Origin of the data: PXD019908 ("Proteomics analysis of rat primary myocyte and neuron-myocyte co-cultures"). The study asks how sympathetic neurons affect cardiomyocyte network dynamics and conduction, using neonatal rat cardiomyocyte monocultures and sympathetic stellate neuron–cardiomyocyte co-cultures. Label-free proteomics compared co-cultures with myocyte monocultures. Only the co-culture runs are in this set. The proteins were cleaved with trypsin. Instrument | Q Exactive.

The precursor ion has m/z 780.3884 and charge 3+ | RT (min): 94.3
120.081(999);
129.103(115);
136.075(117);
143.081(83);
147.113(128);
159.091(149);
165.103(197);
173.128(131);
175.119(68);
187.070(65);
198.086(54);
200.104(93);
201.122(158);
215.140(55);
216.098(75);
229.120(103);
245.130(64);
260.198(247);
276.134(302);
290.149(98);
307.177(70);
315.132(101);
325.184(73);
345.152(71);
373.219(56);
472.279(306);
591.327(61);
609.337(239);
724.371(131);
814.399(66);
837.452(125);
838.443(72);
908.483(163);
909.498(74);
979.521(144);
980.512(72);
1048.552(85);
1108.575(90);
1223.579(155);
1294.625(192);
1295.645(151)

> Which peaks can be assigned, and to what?
y_1 +K = 147.113, y_2 +L = 260.198, y_4 +PD = 472.279, y_5 +H = 609.337, y_6 +D = 724.371, y_7 +L = 837.452, y_8 +A = 908.483, y_9 +A = 979.521, y_10 +E = 1108.575, y_11 +D = 1223.579, y_12 +A = 1294.625, b_2 +AA = 143.081, b_3 +F = 290.149, y_1-H2O = 129.103, y_5-H2O = 591.327, internal-SL-CO = 173.128, internal-DA = 187.070, internal-QS-H2O = 198.086, internal-AQ = 200.104, internal-SL = 201.122, internal-QS = 216.098, internal-LD = 229.120, internal-FQ = 276.134, internal-DAQ = 315.132, imm. F = 120.081

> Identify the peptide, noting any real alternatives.
AAFQSLLDAQADEAALDHPDLK
Confidence: 0.99

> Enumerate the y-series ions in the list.
y1, y2, y4, y5, y6, y7, y8, y9, y10, y11 and y12.

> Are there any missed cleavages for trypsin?
Count: 0.

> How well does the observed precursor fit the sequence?
The computed m/z is 780.3886; the error is therefore -0.3 ppm.

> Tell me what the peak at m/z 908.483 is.
Ion y_8 is the peak at m/z 908.483: the last 8 residues (ALDHPDLK), charge 1+.